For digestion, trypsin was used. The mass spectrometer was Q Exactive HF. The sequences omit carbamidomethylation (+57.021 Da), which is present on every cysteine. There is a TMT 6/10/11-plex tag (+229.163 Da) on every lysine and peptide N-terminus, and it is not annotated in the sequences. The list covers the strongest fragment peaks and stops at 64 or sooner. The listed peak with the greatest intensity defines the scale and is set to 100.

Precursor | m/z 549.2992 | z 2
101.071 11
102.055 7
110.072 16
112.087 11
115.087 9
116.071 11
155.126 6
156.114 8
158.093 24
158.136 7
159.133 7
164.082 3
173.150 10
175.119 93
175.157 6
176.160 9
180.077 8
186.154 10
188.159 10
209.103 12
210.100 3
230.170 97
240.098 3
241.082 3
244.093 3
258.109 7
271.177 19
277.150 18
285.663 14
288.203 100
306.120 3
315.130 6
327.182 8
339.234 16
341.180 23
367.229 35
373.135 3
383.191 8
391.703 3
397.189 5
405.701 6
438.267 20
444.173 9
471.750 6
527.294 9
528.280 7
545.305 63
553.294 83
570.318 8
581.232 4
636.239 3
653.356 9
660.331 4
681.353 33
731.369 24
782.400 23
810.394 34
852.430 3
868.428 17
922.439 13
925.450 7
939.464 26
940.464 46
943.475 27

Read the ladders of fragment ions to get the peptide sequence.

The precursor appears at m/z 549.2992 with charge 2+; its neutral mass is 1096.584 Da.

Reading the y ions from the C-terminus, with water plus a proton (19.018) as the start:
y1 175.119: +156.101 = R
y2 288.203: +113.084 = L/I
y4 545.305: +257.102 = a mass that would fit A + W, or C(+57.02) + P, or E + Q
y5 660.331: +115.026 = D
y6 731.369: +71.038 = A
From the final y ion to the full peptide (MH+): 366.22 = H with the terminal +229.16

From a start of one proton (1.007), the b ions read from the N-terminal end:
b1 367.229: +366.222 = H with the terminal +229.16
b2 438.267: +71.038 = A
b3 553.294: +115.027 = D
b4 681.353: +128.059 = Q
b5 810.394: +129.041 = E
The last b ion falls 269.19 short of MH+ minus water, which corresponds to a mass that would fit L/I + R

The matching sequence is HADQEIR, which has a calculated mass of 1096.583 Da. The ladders do not distinguish L from I.

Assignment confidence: 99%
Peak assignments: 175.12 y(1) +R | 288.20 y(2) +I | 545.31 y(4) +QE | 660.33 y(5) +D | 731.37 y(6) +A | 367.23 b(1) +H | 438.27 b(2) +A | 553.29 b(3) +D | 681.35 b(4) +Q | 341.18 b(4)^2 | 810.39 b(5) +E | 405.70 b(5)^2 | 158.09 y(1)-NH3 | 271.18 y(2)-NH3 | 527.29 y(4)-H2O | 528.28 y(4)-NH3 | 397.19 b(5)-NH3^2 | 339.23 a(1) | 653.36 a(4) | 782.40 a(5) | 240.10 internal QE-H2O | 244.09 internal DQ | 258.11 internal QE | 315.13 internal ADQ | 373.14 internal DQE | 444.17 internal ADQE | 101.07 immonium Q | 102.06 immonium E | 110.07 immonium H | 112.09 immonium R-NH3 | 230.17 whole tag